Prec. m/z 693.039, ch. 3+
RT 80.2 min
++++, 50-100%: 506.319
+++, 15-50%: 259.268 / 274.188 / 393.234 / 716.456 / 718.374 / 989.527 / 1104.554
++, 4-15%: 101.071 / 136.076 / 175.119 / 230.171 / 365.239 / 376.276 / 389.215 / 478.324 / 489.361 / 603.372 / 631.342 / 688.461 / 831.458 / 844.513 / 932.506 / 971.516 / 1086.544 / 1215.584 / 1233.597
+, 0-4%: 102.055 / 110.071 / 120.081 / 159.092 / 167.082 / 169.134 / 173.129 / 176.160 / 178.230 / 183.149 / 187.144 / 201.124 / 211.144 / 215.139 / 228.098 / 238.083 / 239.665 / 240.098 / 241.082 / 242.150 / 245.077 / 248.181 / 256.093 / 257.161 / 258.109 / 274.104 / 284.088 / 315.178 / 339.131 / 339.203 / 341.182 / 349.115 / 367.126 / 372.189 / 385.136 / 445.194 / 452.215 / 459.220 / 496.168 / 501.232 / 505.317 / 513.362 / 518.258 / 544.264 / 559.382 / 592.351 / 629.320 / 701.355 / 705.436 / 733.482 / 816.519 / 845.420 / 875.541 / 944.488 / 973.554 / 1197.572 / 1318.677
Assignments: 175.119 is y1, 274.188 is y2, 389.215 is y3, 518.258 is y4, 631.342 is y5, 718.374 is y6, 831.458 is y7, 932.506 is y8, 989.527 is y9, 1104.554 is y10, 1233.597 is y11, 393.234 is b1, 506.319 is b2, 603.372 is b3, 716.456 is b4, 844.513 is b5, 973.554 is b6, 257.161 is y2-NH3, 372.189 is y3-NH3, 501.232 is y4-NH3, 701.355 is y6-NH3, 971.516 is y9-H2O, 1086.544 is y10-H2O, 544.264 is y10-NH3^2, 1215.584 is y11-H2O, 365.239 is a1, 478.324 is a2, 688.461 is a4, 816.519 is a5, 173.129 is int IS-CO, 183.149 is int IP-CO, 187.144 is int TI-CO, 201.124 is int IS, 211.144 is int IP, 215.139 is int TI, 240.098 is int QE-H2O, 242.150 is int LQ, 245.077 is int ED, 256.093 is int DGT-H2O, 258.109 is int QE, 274.104 is int DGT, 339.203 is int PLQ, 445.194 is int SLED, 101.071 is imm(Q), 102.055 is imm(E), 136.076 is imm(Y), 230.171 is cleaved tag
What it could be:
1. [+229.1629]-YIPLQEDGTISLEDVR	99%
Elemental formula: C89[13C]4H150N21[15N]O31
Theoretical neutral mass: 2076.0942 Da
Explained intensity: 82%
Backbone bonds with an ion: 15 of 15
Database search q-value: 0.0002
Protein match: Cysteine desulfurase SufS (sufS, O32164)
Protein's organism: Bacillus subtilis

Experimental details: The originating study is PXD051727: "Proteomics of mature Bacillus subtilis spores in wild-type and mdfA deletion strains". The sample under study is from Bacillus subtilis PY79. Experimental condition: strain: PY79; material: mature spores; extract: high pH reversed-phase peptide fraction; fraction: 2. Digest: trypsin. Mass spectrometer: Orbitrap Fusion.